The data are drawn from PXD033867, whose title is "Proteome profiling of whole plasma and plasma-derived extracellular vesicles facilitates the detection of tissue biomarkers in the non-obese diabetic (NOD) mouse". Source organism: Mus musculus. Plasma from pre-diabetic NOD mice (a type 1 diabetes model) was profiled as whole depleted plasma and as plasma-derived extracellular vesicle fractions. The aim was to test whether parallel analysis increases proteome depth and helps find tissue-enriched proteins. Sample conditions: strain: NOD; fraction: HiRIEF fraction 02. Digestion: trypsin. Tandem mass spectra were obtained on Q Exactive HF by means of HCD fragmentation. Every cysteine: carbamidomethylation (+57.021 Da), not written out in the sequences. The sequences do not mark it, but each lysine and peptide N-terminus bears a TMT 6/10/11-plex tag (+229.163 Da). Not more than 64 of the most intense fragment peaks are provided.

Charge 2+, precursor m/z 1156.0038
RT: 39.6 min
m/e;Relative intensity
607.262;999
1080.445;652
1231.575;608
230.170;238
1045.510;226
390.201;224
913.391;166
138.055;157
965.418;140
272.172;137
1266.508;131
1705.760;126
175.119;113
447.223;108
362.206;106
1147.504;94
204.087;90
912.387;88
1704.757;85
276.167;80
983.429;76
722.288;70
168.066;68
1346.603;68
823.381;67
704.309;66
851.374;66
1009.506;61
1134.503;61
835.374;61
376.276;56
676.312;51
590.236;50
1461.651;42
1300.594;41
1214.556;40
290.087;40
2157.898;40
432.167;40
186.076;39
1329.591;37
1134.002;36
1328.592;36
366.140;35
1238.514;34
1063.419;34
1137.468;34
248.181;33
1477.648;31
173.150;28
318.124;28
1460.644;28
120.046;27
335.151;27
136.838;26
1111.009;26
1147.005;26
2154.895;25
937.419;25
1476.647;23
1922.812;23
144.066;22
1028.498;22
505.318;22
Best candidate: CGPCFNN[Deamidated]GEPILDGTNCR
Probability: 90%
PTMs: deamidation on N7
Calculated mass: 2310.0030 Da
Mass error: -4.3 ppm
Matched intensity: 76%
Cleavages seen: 13 of 17
Species: Mus musculus
Measured neutral mass: 2309.993 Da
Order not fixed by the main ion series: P3-C4, P10-I11, G14-N16
Ions assigned: y(1)+ = 175.119; tag ion = 230.170; y(2)-NH3+ = 318.124; y(2)+ = 335.151; a(1)+ = 362.206; b(1)+ = 390.201; y(3)-NH3+ = 432.167; b(2)+ = 447.223; y(5)-NH3+ = 590.236; y(5)+ = 607.262; a(4)+ = 676.312; b(4)+ = 704.309; y(6)+ = 722.288; a(5)+ = 823.381; y(7)+ = 835.374; b(5)+ = 851.374; a(6)+ = 937.419; b(6)+ = 965.418; y(9)+ = 1045.510; b(7)-NH3+ = 1063.419; b(7)+ = 1080.445; b(8)+ = 1137.468; precursor-H2O++ = 1147.005; precursor-NH3++ = 1147.504; y(11)-NH3+ = 1214.556; y(11)+ = 1231.575; a(9)+ = 1238.514; b(9)+ = 1266.508; y(12)-H2O+ = 1328.592; y(12)-H2O+ M+1 = 1329.591; y(12)+ = 1346.603; y(13)+ = 1460.644; y(13)+ M+1 = 1461.651; b(11)+ = 1476.647; b(11)+ M+1 = 1477.648; b(13)+ = 1704.757; b(13)+ M+1 = 1705.760